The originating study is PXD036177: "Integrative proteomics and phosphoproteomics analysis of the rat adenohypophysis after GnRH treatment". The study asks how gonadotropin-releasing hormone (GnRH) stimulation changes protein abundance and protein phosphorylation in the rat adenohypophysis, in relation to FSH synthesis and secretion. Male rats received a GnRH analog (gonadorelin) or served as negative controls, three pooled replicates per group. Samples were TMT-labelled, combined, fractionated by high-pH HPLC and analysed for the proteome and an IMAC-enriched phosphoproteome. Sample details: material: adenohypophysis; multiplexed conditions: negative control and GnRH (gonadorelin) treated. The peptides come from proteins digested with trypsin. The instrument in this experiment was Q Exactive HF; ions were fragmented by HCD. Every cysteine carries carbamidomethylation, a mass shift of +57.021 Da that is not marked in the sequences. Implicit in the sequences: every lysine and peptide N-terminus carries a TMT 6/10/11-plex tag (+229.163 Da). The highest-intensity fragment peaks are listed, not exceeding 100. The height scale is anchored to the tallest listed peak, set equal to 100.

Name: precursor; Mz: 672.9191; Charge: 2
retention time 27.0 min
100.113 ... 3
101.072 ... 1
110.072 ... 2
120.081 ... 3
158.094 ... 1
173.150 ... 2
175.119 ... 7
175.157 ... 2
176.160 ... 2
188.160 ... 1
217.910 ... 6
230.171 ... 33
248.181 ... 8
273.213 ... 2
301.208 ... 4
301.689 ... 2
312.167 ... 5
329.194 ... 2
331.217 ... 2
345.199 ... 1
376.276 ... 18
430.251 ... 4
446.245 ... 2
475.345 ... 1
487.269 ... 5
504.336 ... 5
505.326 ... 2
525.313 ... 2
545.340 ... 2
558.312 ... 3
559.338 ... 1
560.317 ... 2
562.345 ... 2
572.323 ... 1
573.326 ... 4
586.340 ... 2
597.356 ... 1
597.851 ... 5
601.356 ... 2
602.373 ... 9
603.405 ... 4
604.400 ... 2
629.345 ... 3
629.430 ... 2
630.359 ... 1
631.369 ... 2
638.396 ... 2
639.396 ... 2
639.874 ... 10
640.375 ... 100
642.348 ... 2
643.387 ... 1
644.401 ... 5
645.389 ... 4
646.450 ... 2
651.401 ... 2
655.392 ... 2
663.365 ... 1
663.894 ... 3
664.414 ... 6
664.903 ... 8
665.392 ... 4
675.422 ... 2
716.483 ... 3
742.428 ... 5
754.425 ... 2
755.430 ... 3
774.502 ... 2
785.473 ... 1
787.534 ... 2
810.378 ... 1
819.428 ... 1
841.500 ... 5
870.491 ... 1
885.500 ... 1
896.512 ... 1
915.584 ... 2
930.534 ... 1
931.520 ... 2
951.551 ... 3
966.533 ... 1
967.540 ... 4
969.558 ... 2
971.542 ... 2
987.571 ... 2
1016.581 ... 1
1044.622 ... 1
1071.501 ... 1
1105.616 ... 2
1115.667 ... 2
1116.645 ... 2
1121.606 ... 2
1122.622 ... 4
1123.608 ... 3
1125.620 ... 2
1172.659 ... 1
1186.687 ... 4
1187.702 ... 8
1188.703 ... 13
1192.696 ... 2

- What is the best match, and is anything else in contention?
  AQ[Deamidated]QALVQK
Confidence: confident

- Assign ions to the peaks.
  * 230.171 = cleaved tag
* 376.276 = y1
* 742.428 = b5
* 504.336 = y2
* 841.500 = b6
* 430.251 = b2
* 301.208 = b1
* 603.405 = y3
* 629.345 = b4
* 951.551 = b7-H2O
* 716.483 = y4
* 558.312 = b3
* 915.584 = y6
* 273.213 = a1
* 601.356 = a4
* 969.558 = b7
* 787.534 = y5
* 1044.622 = y7
* 101.072 = imm(Q)

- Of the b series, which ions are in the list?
  b1, b2, b3, b4, b5, b6 and b7.